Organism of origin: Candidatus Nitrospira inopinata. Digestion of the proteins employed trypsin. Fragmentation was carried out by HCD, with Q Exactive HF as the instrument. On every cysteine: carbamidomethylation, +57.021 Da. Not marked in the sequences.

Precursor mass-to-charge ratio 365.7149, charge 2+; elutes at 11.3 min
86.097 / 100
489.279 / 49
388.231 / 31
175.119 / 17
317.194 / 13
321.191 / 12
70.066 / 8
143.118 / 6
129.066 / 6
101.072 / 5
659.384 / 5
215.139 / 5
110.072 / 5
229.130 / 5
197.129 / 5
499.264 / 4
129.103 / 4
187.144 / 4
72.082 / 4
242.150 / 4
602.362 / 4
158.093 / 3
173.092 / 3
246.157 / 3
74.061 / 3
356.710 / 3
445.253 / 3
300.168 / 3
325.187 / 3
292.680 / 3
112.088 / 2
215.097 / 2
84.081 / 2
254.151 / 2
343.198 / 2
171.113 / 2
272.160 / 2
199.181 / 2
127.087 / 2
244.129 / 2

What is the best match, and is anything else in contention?
AGLTAAAR [0.99]

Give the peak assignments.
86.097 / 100 [imm L/I]
489.279 / 49 [y5]
388.231 / 31 [y4]
175.119 / 17 [y1]
317.194 / 13 [y3]
321.191 / 12 [y7-H2O²⁺]
70.066 / 8 [?]
143.118 / 6 [int. GL-CO]
129.066 / 6 [b2]
101.072 / 5 [a2]
659.384 / 5 [y7]
215.139 / 5 [int. LT]
110.072 / 5 [?]
229.130 / 5 [y2-NH3]
197.129 / 5 [int. LT-H2O]
499.264 / 4 [?]
129.103 / 4 [?]
187.144 / 4 [int. LT-CO]
72.082 / 4 [?]
242.150 / 4 [b3]
602.362 / 4 [y6]
158.093 / 3 [y1-NH3]
173.092 / 3 [int. TA]
246.157 / 3 [y2]
74.061 / 3 [imm T]
356.710 / 3 [parent-H2O²⁺]
445.253 / 3 [?]
300.168 / 3 [y3-NH3]
325.187 / 3 [b4-H2O]
292.680 / 3 [y6-H2O²⁺]
112.088 / 2 [imm R-NH3]
215.097 / 2 [?]
84.081 / 2 [?]
254.151 / 2 [int. GLT-H2O]
343.198 / 2 [b4]
171.113 / 2 [int. GL]
272.160 / 2 [int. GLT]
199.181 / 2 [?]
127.087 / 2 [?]
244.129 / 2 [int. TAA]

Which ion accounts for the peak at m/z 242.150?
That's b3 at m/z 242.150, in other words the first 3 residues (AGL), charge 1+.

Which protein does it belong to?
Succinate dehydrogenase/fumarate reductase, flavoprotein subunit or L-aspartate oxidase (sdhA or nadB, A0A0S4KN65), residues 476 to 483.

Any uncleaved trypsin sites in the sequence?
Count: 0.

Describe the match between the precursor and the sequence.
From the calculated m/z, 365.7139, an error of +2.6 ppm follows.